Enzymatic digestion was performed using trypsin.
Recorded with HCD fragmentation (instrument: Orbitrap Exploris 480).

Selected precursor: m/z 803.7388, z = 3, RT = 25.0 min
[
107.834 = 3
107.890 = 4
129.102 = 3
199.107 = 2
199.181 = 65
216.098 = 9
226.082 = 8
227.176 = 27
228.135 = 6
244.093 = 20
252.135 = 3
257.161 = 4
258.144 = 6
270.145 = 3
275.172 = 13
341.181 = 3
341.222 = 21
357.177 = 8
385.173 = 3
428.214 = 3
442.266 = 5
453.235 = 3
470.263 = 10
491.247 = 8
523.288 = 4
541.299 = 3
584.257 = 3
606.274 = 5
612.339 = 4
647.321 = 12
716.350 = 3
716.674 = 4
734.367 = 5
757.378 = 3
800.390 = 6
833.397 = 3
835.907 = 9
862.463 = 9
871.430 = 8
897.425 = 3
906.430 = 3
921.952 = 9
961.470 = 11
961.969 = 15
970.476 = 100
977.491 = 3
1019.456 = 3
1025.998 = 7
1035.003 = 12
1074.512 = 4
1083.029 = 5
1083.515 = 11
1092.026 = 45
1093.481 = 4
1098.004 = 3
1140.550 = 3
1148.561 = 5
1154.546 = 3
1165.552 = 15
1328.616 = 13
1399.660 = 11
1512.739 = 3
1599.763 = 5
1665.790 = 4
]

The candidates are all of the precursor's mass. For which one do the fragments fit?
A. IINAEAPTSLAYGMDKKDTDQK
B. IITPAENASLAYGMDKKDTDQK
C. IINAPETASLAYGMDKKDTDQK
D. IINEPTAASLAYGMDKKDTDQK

It is D, IINEPTAASLAYGMDKKDTDQK. Matched fragment ions of the b and y series: 19 for A, 16 for B, 18 for C and 22 for D.

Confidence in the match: almost certain, 99%
Marked peaks: 275.172 is y2+ | 491.247 is y4+ | 606.274 is y5+ | 734.367 is y6+ | 862.463 is y7+ | 977.491 is y8+ | 1165.552 is y10+ | 1328.616 is y11+ | 1399.660 is y12+ | 1512.739 is y13+ | 1599.763 is y14+ | 800.390 is y14++ | 835.907 is y15++ | 871.430 is y16++ | 921.952 is y17++ | 970.476 is y18++ | 1035.003 is y19++ | 1092.026 is y20++ | 1148.561 is y21++ | 227.176 is b2+ | 341.222 is b3+ | 470.263 is b4+ | 129.102 is y1-H2O+ | 257.161 is y2-H2O+ | 258.144 is y2-NH3+ | 961.470 is y18-H2O++ | 961.969 is y18-NH3++ | 1025.998 is y19-H2O++ | 1083.515 is y20-NH3++ | 453.235 is b4-NH3+ | 199.181 is a2+ | 442.266 is a4+ | 199.107 is int(PT) | 216.098 is int(NE-CO) | 226.082 is int(NE-H2O) | 228.135 is int(IN) | 244.093 is int(NE) | 252.135 is int(PTA-H2O) | 270.145 is int(PTA) | 341.181 is int(PTAA) | 357.177 is int(INE) | 428.214 is int(PTAAS) | 541.299 is int(PTAASL)